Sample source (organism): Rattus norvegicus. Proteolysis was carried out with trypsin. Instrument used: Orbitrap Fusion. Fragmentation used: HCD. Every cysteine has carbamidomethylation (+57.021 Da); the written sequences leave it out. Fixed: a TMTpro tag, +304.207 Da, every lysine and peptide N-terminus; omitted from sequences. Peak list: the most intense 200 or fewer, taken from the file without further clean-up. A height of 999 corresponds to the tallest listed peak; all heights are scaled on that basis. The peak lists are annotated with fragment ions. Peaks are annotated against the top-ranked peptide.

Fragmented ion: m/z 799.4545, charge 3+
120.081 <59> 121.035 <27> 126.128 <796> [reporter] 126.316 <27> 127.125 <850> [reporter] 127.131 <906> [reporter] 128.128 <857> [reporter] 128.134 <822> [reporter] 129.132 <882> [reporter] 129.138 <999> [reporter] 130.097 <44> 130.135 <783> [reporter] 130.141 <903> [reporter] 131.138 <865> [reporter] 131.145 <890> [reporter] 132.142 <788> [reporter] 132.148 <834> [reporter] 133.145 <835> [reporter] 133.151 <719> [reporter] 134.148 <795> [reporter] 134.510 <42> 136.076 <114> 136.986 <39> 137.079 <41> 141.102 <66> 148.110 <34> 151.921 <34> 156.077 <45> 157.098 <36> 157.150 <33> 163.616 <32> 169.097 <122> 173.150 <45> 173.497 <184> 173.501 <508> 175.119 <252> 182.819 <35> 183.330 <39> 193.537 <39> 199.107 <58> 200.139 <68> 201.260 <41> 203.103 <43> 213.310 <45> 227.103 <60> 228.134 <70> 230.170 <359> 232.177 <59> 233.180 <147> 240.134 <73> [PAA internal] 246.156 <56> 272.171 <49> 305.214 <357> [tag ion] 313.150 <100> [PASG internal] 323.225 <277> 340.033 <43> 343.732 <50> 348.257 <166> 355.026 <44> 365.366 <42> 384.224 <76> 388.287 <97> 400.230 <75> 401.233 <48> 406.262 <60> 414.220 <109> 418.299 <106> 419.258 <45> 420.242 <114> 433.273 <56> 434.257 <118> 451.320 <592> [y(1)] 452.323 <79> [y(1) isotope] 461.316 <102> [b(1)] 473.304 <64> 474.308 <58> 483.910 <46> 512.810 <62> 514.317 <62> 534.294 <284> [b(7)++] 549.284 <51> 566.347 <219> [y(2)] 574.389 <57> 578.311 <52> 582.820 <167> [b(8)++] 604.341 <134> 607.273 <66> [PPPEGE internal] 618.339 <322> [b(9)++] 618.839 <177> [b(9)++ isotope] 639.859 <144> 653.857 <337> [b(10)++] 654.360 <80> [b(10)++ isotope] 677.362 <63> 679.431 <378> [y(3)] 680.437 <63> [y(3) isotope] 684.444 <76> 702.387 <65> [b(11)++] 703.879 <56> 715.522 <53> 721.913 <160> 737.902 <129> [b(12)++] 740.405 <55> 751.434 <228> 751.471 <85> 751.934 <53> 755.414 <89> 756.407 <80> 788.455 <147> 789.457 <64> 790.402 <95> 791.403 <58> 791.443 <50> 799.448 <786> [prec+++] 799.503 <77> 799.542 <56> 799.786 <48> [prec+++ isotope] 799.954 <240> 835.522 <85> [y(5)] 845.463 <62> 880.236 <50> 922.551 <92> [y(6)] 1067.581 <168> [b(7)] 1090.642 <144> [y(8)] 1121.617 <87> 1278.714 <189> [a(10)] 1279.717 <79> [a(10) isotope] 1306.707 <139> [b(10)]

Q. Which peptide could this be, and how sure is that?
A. RPPPEGEPAAPASGVLDK (near certain)

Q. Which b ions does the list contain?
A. b1, b7, b8, b9, b10, b11 and b12.

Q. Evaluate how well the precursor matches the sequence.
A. The m/z calculates to 799.4525, so the error is +2.5 ppm.